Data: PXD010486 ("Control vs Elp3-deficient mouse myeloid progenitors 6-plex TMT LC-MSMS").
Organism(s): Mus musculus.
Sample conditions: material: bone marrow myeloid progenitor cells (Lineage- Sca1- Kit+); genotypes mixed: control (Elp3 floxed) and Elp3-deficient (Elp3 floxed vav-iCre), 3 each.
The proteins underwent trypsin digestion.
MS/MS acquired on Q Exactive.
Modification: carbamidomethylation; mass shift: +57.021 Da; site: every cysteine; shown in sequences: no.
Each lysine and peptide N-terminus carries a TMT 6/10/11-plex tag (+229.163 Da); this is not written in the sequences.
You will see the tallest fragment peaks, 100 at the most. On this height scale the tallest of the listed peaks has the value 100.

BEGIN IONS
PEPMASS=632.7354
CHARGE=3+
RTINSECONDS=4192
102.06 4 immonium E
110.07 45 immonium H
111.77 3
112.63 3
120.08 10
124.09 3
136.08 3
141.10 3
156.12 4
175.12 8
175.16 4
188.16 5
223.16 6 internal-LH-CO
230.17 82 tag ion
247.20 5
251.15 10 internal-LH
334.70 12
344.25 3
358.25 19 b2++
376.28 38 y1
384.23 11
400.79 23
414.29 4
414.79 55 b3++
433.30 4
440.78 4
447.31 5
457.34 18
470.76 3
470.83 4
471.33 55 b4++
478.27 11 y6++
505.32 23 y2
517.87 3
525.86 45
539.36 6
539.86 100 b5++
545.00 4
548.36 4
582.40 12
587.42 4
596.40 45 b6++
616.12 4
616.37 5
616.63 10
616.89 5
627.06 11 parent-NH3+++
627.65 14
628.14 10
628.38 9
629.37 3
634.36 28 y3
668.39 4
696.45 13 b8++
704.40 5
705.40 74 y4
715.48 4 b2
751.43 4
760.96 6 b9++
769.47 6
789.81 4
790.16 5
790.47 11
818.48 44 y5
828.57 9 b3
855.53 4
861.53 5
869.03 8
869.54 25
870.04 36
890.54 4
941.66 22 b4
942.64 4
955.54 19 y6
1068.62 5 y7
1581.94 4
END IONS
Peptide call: KQLLHLAEEK [99%]
Chemical formula: C78[13C]12H153N18[15N]3O22; Theoretical neutral mass: 1895.1813 Da; Precursor mass error: +1.6 ppm; Intensity explained: 64%; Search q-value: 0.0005; Organism: Mus musculus; Order not shown by the fragments: K1-Q2